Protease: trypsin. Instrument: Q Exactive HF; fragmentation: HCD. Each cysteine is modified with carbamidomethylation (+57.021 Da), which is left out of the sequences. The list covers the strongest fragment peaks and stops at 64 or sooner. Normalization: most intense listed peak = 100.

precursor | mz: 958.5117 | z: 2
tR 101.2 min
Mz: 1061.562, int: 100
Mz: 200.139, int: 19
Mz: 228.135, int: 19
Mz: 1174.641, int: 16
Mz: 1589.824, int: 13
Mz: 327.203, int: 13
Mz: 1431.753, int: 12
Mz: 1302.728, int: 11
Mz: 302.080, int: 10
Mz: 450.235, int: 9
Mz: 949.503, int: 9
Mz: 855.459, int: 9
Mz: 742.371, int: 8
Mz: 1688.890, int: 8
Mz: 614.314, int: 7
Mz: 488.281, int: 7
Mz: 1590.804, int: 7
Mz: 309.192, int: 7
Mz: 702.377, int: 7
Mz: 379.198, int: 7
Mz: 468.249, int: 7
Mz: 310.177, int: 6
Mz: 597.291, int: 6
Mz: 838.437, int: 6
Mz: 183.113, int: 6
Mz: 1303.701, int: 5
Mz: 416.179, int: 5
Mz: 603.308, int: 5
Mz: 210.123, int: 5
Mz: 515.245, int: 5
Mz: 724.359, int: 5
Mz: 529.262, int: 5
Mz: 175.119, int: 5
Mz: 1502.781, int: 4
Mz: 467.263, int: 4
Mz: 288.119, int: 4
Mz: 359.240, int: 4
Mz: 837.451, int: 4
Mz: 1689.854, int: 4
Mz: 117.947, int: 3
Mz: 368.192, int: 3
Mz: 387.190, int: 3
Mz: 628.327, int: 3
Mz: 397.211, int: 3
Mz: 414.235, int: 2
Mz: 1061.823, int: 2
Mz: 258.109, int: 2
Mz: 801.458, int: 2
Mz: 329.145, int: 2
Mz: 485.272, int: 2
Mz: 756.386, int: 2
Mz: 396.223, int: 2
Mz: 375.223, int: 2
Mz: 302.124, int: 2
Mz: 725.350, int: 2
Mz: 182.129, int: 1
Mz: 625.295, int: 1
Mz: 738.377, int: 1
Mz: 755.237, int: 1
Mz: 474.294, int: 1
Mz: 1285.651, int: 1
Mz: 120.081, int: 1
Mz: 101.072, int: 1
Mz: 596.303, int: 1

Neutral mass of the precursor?
Neutral mass = 2 × (m/z − 1.00728) = 1915.009 Da.

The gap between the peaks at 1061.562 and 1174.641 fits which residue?
A difference of 113.079 is observed; it matches leucine or isoleucine (L/I), residue mass 113.084.

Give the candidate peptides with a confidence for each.
QVVSAEQIPYVVDEAIR
Certainty: secure, 99%

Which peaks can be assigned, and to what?
1061.562 -> y9; 200.139 -> a2; 228.135 -> b2; 1174.641 -> y10; 1589.824 -> y14; 327.203 -> b3; 1431.753 -> y12; 949.503 -> prec-H2O^2; 855.459 -> b8; 742.371 -> b7; 1688.890 -> y15; 614.314 -> b6; 488.281 -> y4; 309.192 -> b3-H2O; 702.377 -> y6; 468.249 -> b5-NH3; 310.177 -> b3-NH3; 597.291 -> b6-NH3; 838.437 -> b8-NH3; 416.179 -> SAEQ internal; 603.308 -> y5; 210.123 -> b2-H2O; 724.359 -> b7-H2O; 175.119 -> y1; 1502.781 -> y13; 467.263 -> b5-H2O; 288.119 -> SAE internal; 359.240 -> y3; 837.451 -> b8-H2O; 387.190 -> VSAE internal; 397.211 -> b4-NH3; 414.235 -> b4; 258.109 -> EQ internal; 801.458 -> y7; 329.145 -> AEQ internal; 485.272 -> b5; 396.223 -> b4-H2O; 725.350 -> b7-NH3; 101.072 -> a1; 596.303 -> b6-H2O

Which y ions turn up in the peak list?
y1, y3, y4, y5, y6, y7, y9, y10, y12, y13, y14 and y15.